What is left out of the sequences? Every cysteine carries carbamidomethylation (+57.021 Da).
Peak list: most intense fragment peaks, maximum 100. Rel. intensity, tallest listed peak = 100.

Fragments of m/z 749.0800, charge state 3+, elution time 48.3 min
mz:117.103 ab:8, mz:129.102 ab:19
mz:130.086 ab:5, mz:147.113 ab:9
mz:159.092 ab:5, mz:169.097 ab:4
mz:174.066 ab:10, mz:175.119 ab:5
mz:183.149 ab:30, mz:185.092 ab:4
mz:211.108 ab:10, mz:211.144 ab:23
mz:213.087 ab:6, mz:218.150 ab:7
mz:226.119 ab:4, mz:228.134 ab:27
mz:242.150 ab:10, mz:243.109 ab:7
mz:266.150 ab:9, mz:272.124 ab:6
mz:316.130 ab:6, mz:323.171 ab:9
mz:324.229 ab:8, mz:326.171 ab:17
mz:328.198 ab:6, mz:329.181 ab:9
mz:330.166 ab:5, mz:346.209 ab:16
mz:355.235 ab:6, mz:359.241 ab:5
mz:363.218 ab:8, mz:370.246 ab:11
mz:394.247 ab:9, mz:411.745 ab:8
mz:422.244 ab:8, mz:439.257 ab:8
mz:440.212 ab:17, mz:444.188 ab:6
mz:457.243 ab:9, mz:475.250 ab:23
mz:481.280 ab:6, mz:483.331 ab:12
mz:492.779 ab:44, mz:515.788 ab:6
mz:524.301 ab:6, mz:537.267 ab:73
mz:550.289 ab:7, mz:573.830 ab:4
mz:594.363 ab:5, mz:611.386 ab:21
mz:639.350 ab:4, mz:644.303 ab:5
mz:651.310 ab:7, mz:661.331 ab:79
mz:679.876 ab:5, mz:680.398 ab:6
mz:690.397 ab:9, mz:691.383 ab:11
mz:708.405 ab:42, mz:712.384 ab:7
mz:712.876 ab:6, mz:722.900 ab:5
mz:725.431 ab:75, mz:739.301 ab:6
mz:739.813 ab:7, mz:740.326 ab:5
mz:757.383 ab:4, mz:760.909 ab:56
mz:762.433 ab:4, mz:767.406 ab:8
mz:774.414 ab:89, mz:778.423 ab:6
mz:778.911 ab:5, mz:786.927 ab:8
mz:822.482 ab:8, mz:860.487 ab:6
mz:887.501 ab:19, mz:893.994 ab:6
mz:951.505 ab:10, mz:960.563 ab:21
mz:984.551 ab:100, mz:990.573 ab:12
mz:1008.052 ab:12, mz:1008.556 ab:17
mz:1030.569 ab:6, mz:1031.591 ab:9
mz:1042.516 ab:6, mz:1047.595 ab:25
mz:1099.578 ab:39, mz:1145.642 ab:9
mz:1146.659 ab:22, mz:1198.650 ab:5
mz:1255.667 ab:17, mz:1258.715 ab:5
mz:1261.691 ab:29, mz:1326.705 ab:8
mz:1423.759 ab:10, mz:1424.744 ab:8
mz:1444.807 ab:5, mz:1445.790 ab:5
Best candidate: KQLLQNPPAGVDPIIWEQAK [90%]
Modifications: none | Calculated mass: 2244.2267 Da | Precursor mass error: -3.8 ppm | Bonds covered: 17 of 19 | Taxon: Homo sapiens | Observed mass: 2244.218 Da
Assignments: 129.102 y(1)-H2O, 130.086 y(1)-NH3, 147.113 y(1), 159.092 imm. W, 169.097 internal PA, 183.149 internal PI-CO, 185.092 internal DP-CO, 211.144 internal PI, 213.087 internal DP, 218.150 y(2), 226.119 internal PAG, 228.134 internal AGV, 242.150 internal QL, 243.109 internal QN, 266.150 internal PPA, 272.124 internal GVD, 316.130 internal WE, 323.171 internal PPAG, 324.229 internal PII, 326.171 internal DPI, 328.198 y(3)-H2O, 329.181 y(3)-NH3, 346.209 y(3), 355.235 internal QLL, 363.218 b(6) 2+, 370.246 b(3), 411.745 b(7) 2+, 439.257 internal DPII, 440.212 internal PAGVD, 444.188 internal WEQ, 457.243 y(4)-H2O, 475.250 y(4), 483.331 b(4), 492.779 y(8) 2+, 515.788 b(10)-NH3 2+, 524.301 b(10) 2+, 537.267 internal PPAGVD, 550.289 y(9) 2+, 573.830 b(11) 2+, 594.363 b(5)-NH3, 611.386 b(5), 639.350 internal PIIWE, 644.303 y(5)-NH3, 661.331 y(5), 679.876 b(13) 2+, 708.405 b(6)-NH3, 712.384 y(13) 2+, 725.431 b(6), 757.383 y(6)-NH3, 760.909 y(14) 2+, 767.406 internal PIIWEQ, 774.414 y(6), 822.482 b(7), 887.501 y(7), 984.551 y(8), 990.573 b(9), 1030.569 b(10)-NH3, 1047.595 b(10), 1099.578 y(9), 1146.659 b(11), 1198.650 y(10), 1255.667 y(11), 1261.691 b(12), 1326.705 y(12), 1423.759 y(13)

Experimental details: The specimen is from Homo sapiens. Peptides were fragmented with HCD.